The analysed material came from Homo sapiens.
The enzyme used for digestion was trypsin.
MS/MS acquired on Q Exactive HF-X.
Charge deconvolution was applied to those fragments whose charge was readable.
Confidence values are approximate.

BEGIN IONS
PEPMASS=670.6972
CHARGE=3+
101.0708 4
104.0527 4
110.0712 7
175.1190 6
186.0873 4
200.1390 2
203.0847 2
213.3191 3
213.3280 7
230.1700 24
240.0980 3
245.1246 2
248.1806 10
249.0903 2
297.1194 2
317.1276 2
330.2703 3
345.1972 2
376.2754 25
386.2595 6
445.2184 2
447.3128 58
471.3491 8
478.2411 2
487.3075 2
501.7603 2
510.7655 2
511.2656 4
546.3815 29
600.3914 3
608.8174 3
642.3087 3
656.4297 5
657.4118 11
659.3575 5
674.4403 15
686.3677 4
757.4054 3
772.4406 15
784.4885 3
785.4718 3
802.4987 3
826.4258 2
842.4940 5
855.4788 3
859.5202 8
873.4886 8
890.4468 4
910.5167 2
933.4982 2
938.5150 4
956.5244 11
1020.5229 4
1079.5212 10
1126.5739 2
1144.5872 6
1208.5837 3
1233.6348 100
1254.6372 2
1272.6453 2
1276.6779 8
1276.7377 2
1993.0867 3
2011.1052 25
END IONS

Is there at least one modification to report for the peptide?
Yes, the peptide bears a TMT 6/10/11-plex tag on K2, oxidation on M7 and a TMT 6/10/11-plex tag on K14.

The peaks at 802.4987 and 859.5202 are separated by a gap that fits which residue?
Gap 57.0215: glycine (G), residue mass 57.0215.

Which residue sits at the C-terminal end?
K, lysine.

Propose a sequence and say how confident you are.
LK[TMT6plex]EGDTM[Oxidation]MGQQVAK[TMT6plex], 0.99

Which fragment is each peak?
  101.0708 Imm-Q
  104.0527 Imm-M
  186.0873 int. GQ
  230.1700 cleaved tag
  249.0903 int. TM[Oxidation]
  317.1276 int. MGQ
  376.2754 y1+
  447.3128 y2+
  471.3491 b2+
  487.3075 int. K[TMT6plex]E
  501.7603 b7-H2O++
  510.7655 b7++
  546.3815 y3+
  600.3914 b3+
  656.4297 y4-H2O+
  657.4118 b4+
  659.3575 int. K[TMT6plex]EGD
  674.4403 y4+
  772.4406 b5+
  785.4718 y5-NH3+
  802.4987 y5+
  842.4940 y6-NH3+
  855.4788 b6-H2O+
  859.5202 y6+
  873.4886 b6+
  956.5244 b7-CH4SO+
  1020.5229 b7+
  1144.5872 b9-CH4SO+
  1208.5837 b9+
  1272.6453 b10-CH4SO+

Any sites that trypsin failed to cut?
Missed cleavage count: 1; located after K2.

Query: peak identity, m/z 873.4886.
The ion b6+ accounts for m/z 873.4886: the first 6 residues (LKEGDT), charge 1+.